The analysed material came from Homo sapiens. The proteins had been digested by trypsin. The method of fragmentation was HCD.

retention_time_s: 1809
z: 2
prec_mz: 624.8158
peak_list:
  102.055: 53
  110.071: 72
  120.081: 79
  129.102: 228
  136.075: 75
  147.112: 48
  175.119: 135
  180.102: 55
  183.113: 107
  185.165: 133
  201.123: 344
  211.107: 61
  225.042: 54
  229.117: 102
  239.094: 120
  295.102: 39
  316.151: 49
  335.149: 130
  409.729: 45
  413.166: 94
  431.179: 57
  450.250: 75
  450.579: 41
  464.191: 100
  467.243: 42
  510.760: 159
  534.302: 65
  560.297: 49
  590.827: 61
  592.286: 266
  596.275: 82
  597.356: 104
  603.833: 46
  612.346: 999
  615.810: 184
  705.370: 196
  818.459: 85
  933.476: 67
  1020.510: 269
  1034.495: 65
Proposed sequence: EVSDLIKEC[Carbamidomethyl]R
Probability: 0.99
Also possible: none
Formula: C51H89N15O19S
Error: -0.8 ppm
Explained intensity: 49%
Backbone bonds with an ion: 9 of 9
Protein: Nuclear pore complex protein Nup205 (NUP205, Q92621)
Organism: Homo sapiens
Stretches of unproven order: none
Marked peaks: {"102.055": "a1", "175.119": "y1", "201.123": "a2", "211.107": "b2-H2O", "229.117": "b2", "316.151": "b3", "335.149": "y2", "409.729": "y6++", "413.166": "b4-H2O", "431.179": "b4", "464.191": "y3", "467.243": "y7++", "510.760": "y8++", "560.297": "y9++", "592.286": "y4", "615.810": "parent-H2O++", "705.370": "y5", "818.459": "y6", "933.476": "y7", "1020.510": "y8"}